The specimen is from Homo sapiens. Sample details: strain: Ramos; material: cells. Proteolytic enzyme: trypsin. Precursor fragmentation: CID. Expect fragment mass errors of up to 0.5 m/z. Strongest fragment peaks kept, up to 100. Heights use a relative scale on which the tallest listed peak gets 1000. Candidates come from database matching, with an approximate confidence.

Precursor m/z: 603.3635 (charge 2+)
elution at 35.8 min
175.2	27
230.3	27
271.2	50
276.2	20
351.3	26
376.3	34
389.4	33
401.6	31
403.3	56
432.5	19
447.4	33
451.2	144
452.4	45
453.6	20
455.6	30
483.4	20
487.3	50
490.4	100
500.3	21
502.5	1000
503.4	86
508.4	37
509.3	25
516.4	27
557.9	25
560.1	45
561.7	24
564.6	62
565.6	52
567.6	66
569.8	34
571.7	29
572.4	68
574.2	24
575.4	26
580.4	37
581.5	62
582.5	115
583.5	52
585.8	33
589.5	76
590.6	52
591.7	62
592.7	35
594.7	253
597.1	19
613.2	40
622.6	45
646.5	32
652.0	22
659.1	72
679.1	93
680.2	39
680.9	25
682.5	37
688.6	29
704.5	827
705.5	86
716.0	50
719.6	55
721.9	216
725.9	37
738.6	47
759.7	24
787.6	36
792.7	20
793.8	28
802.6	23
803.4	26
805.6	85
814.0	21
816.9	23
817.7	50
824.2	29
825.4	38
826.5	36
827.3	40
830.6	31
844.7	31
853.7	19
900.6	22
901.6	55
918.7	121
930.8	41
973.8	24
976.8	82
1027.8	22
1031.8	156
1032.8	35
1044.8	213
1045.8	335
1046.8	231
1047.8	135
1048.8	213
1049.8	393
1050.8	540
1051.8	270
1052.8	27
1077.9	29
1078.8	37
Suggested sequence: [+304.2071]-GQVDTLLR (confidence 0.99)
Monoisotopic mass: 1204.7100 Da
Precursor mass error: +2.0 ppm
Explained intensity: 36%
Backbone bonds with an ion: 7 of 7
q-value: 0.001
Source protein: Protein Niban 3 (NIBAN3, Q86XR2)
Residues: 50-57
Neutral mass: 1204.712 Da
Order not shown by the fragments: none
Fragment matches:
mz,ion
502.5,y4
704.5,b4
594.7,prec-H2O^2
1031.8,b7
918.7,b6
490.4,b2
705.5,b4 13C
503.4,y4 13C
805.6,b5
589.5,b3
572.4,b3-NH3
901.6,b6-NH3
787.6,b5-H2O
1032.8,b7 13C
844.7,y7
175.2,y1
900.6,b6-H2O